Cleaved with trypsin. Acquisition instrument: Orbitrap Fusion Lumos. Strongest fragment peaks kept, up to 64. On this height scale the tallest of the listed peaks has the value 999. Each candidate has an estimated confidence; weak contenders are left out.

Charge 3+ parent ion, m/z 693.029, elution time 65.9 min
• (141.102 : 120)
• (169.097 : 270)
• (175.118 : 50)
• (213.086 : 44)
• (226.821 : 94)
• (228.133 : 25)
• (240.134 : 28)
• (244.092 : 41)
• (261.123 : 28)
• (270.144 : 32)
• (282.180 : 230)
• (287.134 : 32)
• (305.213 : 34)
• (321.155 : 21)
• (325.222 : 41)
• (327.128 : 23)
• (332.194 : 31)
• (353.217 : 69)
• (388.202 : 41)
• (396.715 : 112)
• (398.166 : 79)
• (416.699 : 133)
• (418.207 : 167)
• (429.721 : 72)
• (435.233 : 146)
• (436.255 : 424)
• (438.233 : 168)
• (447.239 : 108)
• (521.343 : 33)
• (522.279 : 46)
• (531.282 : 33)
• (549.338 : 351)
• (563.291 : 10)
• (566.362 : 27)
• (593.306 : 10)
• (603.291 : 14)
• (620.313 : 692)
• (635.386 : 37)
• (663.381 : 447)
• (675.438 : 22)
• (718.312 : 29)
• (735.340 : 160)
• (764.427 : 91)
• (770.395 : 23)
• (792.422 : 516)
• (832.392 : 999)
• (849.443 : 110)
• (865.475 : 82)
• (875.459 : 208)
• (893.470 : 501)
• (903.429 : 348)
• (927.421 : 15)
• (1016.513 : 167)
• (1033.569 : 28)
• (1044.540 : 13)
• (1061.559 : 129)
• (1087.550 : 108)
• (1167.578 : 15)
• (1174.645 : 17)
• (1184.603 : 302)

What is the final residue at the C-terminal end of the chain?
Residue: arginine (R).

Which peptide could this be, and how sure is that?
[+304.2071]-MLNETPALAPDGQPYR (high, 99%)

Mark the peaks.
int PA-CO 141.102, int PA 169.097, y1 175.118, int PD 213.086, int LN 228.133, int NE 244.092, int PY 261.123, int TPA 270.144, int PAL 282.180, intact tag 305.213, y2-NH3 321.155, int PALA 353.217, int PDGQ 398.166, y7++ 416.699, y3-NH3 418.207, y3 435.233, b1 436.255, a2 521.343, b2 549.338, y4 563.291, y5-NH3 603.291, y5 620.313, a3 635.386, b3 663.381, y6-NH3 718.312, y6 735.340, a4 764.427, b4 792.422, y7 832.392, a5 865.475, b5-H2O 875.459, b5 893.470, y8 903.429, y9 1016.513, a7 1033.569, b7-NH3 1044.540, b7 1061.559, y10 1087.550, y11-NH3 1167.578, b8 1174.645, y11 1184.603

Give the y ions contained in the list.
y1, y3, y4, y5, y6, y7, y8, y9, y10 and y11.

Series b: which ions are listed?
b1, b2, b3, b4, b5, b7 and b8.

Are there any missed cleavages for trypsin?
None were missed.